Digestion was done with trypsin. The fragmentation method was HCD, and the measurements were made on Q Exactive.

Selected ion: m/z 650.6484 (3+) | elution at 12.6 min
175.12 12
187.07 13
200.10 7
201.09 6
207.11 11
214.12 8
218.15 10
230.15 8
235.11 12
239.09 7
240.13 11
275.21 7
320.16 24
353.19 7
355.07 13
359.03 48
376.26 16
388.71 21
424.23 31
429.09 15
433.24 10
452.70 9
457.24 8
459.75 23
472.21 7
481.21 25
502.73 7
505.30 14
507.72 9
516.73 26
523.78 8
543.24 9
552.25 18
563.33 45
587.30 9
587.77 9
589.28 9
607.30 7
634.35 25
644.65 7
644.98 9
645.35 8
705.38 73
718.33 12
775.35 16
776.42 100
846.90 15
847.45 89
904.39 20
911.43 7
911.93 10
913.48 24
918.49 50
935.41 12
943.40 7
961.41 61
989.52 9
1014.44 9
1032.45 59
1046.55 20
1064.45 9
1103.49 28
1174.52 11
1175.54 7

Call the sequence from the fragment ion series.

Precursor m/z = 650.6484, charge = 3+, neutral mass = 1948.923 Da.

y series, C-terminal end first, starting from the mass of water plus a proton (19.018):
y2 275.21: +256.19 = a gap consistent with K + K
y3 376.26: +101.05 = T
y4 505.30: +129.04 = E
y6 705.38: +200.08 = a gap, perhaps A + E
y7 776.42: +71.04 = A
y8 847.45: +71.03 = A
y9 918.49: +71.04 = A
y10 989.52: +71.03 = A
y11 1046.55: +57.03 = G
From: last y ion; to: whole peptide (MH+); difference: 903.38 = a stretch that the mass alone does not identify

From a start of one proton (1.007), the b ions read from the N-terminal end:
b? 589.28: +588.27 = a stretch that the mass alone does not identify
b? 718.33: +129.05 = E
b? 775.35: +57.02 = G
b? 904.39: +129.04 = E
b? 961.41: +57.02 = G
b? 1032.45: +71.04 = A
b? 1103.49: +71.04 = A
b? 1174.52: +71.03 = A

What the steps support is [588.27]EGEGAAAA[200.08]ET[256.19]; they leave the rest open.

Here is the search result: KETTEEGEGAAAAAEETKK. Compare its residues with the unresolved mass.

588.27: KETTE, 588.276 by calculation
200.08: AE, 200.080 by calculation
256.19: KK, 256.190 by calculation
Peptide mass: 1948.923 Da (calculated).

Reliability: 0.99
Peak labels: 187.07 = internal EG | 200.10 = internal GAA | 201.09 = internal AE | 214.12 = internal AAA | 230.15 = a2 | 240.13 = b2-H2O | 275.21 = y2 | 353.19 = y6++ | 376.26 = y3 | 388.71 = y7++ | 424.23 = y8++ | 452.70 = b8++ | 459.75 = y9++ | 472.21 = b9-H2O++ | 481.21 = b9++ | 505.30 = y4 | 507.72 = b10-H2O++ | 516.73 = b10++ | 523.78 = y11++ | 543.24 = b11-H2O++ | 552.25 = b11++ | 587.77 = b12++ | 589.28 = b5 | 644.65 = parent-H2O+++ | 644.98 = parent-NH3+++ | 705.38 = y6 | 718.33 = b6 | 775.35 = b7 | 776.42 = y7 | 846.90 = y17++ | 847.45 = y8 | 904.39 = b8 | 911.43 = y18++ | 911.93 = y18++ isotope | 918.49 = y9 | 943.40 = b9-H2O | 961.41 = b9 | 989.52 = y10 | 1014.44 = b10-H2O | 1032.45 = b10 | 1046.55 = y11 | 1103.49 = b11 | 1174.52 = b12